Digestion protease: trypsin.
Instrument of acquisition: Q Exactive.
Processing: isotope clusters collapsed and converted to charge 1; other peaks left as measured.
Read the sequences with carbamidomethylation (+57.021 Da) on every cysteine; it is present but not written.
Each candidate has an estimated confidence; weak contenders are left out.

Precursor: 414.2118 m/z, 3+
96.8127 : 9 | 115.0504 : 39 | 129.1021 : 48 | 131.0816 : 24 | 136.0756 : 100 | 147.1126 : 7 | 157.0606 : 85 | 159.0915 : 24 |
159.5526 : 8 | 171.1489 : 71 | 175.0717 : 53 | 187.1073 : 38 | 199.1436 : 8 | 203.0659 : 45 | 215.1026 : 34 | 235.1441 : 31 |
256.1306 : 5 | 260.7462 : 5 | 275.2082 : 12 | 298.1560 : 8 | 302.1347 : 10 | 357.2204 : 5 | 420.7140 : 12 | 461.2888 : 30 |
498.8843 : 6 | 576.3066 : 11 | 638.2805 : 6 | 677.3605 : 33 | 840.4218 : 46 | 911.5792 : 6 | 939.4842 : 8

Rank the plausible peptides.
SDVVYTDWKK (prob. 99%)

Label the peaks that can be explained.
- y1 +K, 147.1126
- y2 +K, 275.2082
- y3 +W, 461.2888
- y4 +D, 576.3066
- y5 +T, 677.3605
- y6 +Y, 840.4218
- y6(2+), 420.7140
- y7 +V, 939.4842
- b2 +SD, 203.0659
- b3 +V, 302.1347
- y1-H2O, 129.1021
- a2, 175.0717
- internal VV-CO, 171.1489
- internal DV-CO, 187.1073
- internal VV, 199.1436
- internal DV, 215.1026
- imm. Y, 136.0756
- imm. W, 159.0915

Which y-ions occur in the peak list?
y1, y2, y3, y4, y5, y6 and y7.

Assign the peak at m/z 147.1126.
That's y1 at m/z 147.1126, in other words the last residue (K), charge 1+.